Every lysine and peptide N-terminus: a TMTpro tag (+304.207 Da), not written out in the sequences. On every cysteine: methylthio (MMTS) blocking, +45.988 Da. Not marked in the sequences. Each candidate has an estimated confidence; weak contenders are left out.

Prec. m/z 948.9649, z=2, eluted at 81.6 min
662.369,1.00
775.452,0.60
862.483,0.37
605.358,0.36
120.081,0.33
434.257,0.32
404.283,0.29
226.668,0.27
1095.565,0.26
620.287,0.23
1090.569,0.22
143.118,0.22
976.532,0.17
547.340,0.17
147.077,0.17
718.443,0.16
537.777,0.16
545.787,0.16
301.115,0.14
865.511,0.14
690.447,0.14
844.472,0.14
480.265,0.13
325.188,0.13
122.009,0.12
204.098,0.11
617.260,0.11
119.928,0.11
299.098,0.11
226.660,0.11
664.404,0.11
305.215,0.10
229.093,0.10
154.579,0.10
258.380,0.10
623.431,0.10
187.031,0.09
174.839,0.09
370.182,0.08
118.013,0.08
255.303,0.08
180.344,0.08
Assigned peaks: 301.115 -> GDAG internal; 305.215 -> tag ion; 434.257 -> b1; 547.340 -> b2; 662.369 -> b3; 775.452 -> b4; 844.472 -> b5-H2O; 862.483 -> b5; 976.532 -> b6; 1090.569 -> b7
Call: ELDLSNNCLGDAGIL
Estimated confidence: high
Mods: only the fixed ones
Chemical formula: C73[13C]7H134N18[15N]2O28S2
Monoisotopic mass: 1895.9293 Da
Protein match: Ribonuclease inhibitor (RNH1, P13489)
Species: Homo sapiens
Neutral mass: 1895.915 Da
Termini: one end was not made by the enzyme
Residues whose order the peaks leave open: C8-L15

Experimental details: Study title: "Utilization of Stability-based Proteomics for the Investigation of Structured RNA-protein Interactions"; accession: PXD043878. The material is from Homo sapiens. Digestion protease: trypsin. Instrument used: Orbitrap Exploris 480. Fragmentation used: HCD.